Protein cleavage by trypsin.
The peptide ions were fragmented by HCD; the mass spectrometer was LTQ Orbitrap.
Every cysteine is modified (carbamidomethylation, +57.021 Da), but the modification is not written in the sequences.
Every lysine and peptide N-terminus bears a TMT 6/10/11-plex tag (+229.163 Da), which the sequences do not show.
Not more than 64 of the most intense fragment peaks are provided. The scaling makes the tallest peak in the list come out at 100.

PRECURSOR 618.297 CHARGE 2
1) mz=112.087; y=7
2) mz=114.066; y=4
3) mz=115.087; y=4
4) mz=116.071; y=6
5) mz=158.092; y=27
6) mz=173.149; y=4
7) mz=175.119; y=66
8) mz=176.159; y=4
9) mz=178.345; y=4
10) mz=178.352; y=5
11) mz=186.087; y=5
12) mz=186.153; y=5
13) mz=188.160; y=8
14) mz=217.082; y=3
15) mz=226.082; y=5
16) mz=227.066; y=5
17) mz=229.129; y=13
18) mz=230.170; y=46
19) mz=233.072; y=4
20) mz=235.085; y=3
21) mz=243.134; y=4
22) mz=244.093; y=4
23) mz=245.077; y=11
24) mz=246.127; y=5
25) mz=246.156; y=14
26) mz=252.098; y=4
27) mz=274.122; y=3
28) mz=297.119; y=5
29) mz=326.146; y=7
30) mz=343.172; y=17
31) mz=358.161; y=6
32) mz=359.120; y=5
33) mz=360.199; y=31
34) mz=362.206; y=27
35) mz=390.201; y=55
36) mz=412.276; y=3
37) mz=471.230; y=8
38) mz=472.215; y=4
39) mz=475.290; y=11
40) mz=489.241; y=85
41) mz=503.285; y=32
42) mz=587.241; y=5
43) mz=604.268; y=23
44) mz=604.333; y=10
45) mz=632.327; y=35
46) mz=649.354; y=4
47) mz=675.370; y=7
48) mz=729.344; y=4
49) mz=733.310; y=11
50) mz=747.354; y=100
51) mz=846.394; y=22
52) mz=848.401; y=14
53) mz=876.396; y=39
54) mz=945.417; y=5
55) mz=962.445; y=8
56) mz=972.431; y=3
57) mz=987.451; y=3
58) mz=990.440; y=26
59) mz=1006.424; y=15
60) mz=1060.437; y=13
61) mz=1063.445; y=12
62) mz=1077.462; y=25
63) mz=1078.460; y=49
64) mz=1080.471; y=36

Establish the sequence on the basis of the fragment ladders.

Since the precursor at m/z 618.297 has charge 2+, its neutral mass is 1234.579 Da.

The y series goes from the C-terminus, and its starting value is water plus a proton (19.018):
y1 175.119: +156.101 = R
y2 246.156: +71.037 = A
y3 360.199: +114.043 = N
y4 489.241: +129.042 = E
y5 604.268: +115.027 = D
y6 733.310: +129.042 = E
y7 846.394: +113.084 = L/I
The whole peptide (MH+) lies 389.19 above the last y ion, matching C(+57.02) with the terminal +229.16

b ions read from the N-terminal end; the starting point is a proton (1.007):
b1 390.201: +389.194 = C(+57.02) with the terminal +229.16
b2 503.285: +113.084 = L/I
b3 632.327: +129.042 = E
b4 747.354: +115.027 = D
b5 876.396: +129.042 = E
b6 990.440: +114.044 = N
Remaining mass between the last b ion and MH+ - H2O: 227.14 = a gap that may be A + R, or L/I + N, or Q + V (this step gives no order)

Answer: the peptide is CLEDENAR, with calculated mass 1234.581 Da. Telling L from I takes more than these masses.

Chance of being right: 0.99
Interpreted peaks:
747.35 b4
489.24 y4
175.12 y1
390.20 b1
230.17 intact tag
876.40 b5
632.33 b3
503.29 b2
360.20 y3
362.21 a1
158.09 y1-NH3
990.44 b6
604.27 y5
846.39 y7
343.17 y3-NH3
246.16 y2
848.40 a5
229.13 y2-NH3
475.29 a2
245.08 internal ED
733.31 y6
604.33 a3
962.45 a6
471.23 y4-H2O
112.09 Imm-R-NH3
358.16 internal LED
226.08 internal EN-H2O
186.09 internal NA
359.12 internal DEN
587.24 y5-NH3
227.07 internal ED-H2O
472.22 y4-NH3
729.34 b4-H2O
244.09 internal EN
243.13 internal LE
217.08 internal ED-CO
972.43 b6-H2O